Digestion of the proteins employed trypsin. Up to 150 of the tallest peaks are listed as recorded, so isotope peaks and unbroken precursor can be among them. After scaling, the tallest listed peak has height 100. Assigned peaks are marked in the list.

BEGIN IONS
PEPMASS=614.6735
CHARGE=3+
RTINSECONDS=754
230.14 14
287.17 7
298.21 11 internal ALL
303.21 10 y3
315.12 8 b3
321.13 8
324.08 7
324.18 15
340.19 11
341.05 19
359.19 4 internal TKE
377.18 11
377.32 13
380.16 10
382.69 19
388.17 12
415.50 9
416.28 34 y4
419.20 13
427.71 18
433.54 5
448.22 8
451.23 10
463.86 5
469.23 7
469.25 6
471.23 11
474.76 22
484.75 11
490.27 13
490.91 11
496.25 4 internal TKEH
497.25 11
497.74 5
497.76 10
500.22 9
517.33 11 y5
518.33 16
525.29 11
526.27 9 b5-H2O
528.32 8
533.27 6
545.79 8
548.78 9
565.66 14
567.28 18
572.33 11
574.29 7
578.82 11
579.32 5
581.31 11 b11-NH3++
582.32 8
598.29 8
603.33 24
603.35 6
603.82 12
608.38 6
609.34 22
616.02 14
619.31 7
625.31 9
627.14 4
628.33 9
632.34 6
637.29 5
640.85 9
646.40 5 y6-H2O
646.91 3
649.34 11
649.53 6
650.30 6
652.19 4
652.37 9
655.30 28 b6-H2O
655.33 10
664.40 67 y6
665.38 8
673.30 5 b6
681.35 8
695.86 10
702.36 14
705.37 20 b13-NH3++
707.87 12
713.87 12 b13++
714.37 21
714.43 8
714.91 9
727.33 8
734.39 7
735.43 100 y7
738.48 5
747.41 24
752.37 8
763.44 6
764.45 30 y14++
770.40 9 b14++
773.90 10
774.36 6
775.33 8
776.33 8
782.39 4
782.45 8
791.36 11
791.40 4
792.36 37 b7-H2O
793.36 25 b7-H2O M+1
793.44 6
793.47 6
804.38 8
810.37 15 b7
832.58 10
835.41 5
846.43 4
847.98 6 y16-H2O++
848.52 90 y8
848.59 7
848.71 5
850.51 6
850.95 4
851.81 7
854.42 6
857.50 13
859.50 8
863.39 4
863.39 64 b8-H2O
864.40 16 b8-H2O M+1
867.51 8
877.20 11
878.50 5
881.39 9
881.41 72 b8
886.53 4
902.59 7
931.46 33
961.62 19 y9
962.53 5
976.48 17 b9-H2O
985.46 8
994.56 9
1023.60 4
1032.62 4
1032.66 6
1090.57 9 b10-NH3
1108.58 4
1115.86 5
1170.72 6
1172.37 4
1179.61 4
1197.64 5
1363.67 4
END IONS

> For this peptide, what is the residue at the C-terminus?
K (lysine).

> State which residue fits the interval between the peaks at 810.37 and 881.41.
A gap of 71.04 fits alanine (A), residue mass 71.04.

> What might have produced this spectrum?
EGQTKEHALLAFTLGVK
Posterior probability: 99%
Next best: nothing close

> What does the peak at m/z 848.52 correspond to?
It is y8 at m/z 848.52: the last 8 residues (LAFTLGVK), charge 1+.

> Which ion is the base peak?
m/z 735.43 = y7; the last 7 residues (AFTLGVK), charge 1+.

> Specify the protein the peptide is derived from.
Elongation factor 1-alpha (EF-1alpha, A0A1D3SCT1), residues 130 to 146 (shared; other genes: 1).